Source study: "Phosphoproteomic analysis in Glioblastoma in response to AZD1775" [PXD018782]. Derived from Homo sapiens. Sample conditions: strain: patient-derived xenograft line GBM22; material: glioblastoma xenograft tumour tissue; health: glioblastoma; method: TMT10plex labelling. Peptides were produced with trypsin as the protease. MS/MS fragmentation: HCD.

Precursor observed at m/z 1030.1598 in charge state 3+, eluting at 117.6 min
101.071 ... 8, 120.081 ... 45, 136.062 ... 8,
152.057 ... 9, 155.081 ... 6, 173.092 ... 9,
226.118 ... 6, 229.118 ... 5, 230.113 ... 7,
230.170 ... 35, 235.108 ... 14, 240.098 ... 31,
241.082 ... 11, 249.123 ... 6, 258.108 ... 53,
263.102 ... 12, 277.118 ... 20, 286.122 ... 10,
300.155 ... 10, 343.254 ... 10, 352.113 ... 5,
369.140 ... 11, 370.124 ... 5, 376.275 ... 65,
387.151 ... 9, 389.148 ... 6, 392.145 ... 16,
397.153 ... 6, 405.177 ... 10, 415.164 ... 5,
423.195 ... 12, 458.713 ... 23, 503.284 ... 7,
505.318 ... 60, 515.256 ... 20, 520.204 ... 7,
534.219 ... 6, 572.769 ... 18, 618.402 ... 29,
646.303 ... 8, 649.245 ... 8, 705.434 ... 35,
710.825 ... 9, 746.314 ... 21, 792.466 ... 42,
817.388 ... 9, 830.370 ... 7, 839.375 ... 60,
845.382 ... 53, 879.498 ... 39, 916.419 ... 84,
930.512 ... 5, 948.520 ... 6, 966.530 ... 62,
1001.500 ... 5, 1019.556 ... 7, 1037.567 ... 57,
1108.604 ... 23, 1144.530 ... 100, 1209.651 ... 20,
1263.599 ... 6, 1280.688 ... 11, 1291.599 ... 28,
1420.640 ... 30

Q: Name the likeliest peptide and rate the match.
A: [TMT6plex]-LC[Carbamidomethyl]Y[Phospho]VALDFEQEMATAASSSSLEK[TMT6plex] 99%

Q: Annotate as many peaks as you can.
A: y1 376.275; y2 505.318; y3 618.402; y4 705.434; y5 792.466; y6 879.498; y7 966.530; y8 1037.567; y9 1108.604; y10 1209.651; y11 1280.688; b1 343.254; b2 503.284; b3 746.314; b4 845.382; b5 916.419; b7 1144.530; b8 1291.599; b9 1420.640; y7-18 948.520; y8-18 1019.556; a4 817.388; a8 1263.599; int. AT-18 155.081; int. AT 173.092; int. LD 229.118; int. AAS 230.113; int. DF-28 235.108; int. EQ-18 240.098; int. FE-28 249.123; int. EQ 258.108; int. DF 263.102; int. FE 277.118; int. ALD 300.155; int. EQE-18 369.140; int. EQE 387.151; int. QEM 389.148; int. DFE 392.145; int. FEQ 405.177; int. DFEQ 520.204; int. FEQE 534.219; imm(Q) 101.071; imm(F) 120.081; cleaved tag 230.170

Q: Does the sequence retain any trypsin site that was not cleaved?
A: Zero missed sites.